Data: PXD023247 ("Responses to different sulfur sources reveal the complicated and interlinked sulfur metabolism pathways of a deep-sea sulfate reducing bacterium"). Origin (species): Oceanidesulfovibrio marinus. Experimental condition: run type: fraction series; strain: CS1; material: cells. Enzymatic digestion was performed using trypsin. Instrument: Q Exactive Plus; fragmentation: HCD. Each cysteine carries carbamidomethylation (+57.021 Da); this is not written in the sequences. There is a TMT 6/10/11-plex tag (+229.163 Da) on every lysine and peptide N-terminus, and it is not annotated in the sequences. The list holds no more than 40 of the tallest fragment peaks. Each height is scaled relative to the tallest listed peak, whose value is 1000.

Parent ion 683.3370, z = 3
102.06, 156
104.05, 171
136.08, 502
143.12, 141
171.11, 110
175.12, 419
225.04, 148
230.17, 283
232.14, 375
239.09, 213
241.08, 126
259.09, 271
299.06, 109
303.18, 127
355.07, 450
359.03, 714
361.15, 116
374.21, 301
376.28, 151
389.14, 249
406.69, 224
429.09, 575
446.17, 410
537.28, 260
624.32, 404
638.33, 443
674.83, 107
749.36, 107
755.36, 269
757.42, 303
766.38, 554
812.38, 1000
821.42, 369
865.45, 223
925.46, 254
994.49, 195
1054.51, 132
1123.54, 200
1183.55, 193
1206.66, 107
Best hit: SSGYMGIEEVQTYAQR, probability 99%
PTMs: only the fixed ones
Formula: C85[13C]4H139N22[15N]O30S
Precursor mass error: +0.4 ppm
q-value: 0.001
Source protein: Chemotaxis protein CheA (E8L03_05850, A0ABX6ND03)
Location: 421-436
Species: Oceanidesulfovibrio marinus
Specificity: one end was not made by the enzyme
Residues the ladder does not order: S1-Y4
Ion assignments:
175.12 y1
303.18 y2
374.21 y3
537.28 y4
638.33 y5
766.38 y6
865.45 y7
994.49 y8
1123.54 y9
624.32 b4
755.36 b5
812.38 b6
925.46 b7
1054.51 b8
1183.55 b9
749.36 y6-NH3
143.12 int GI-CO
171.11 int GI
241.08 int EE-H2O
259.09 int EE
102.06 Imm-E
104.05 Imm-M
136.08 Imm-Y
230.17 cleaved tag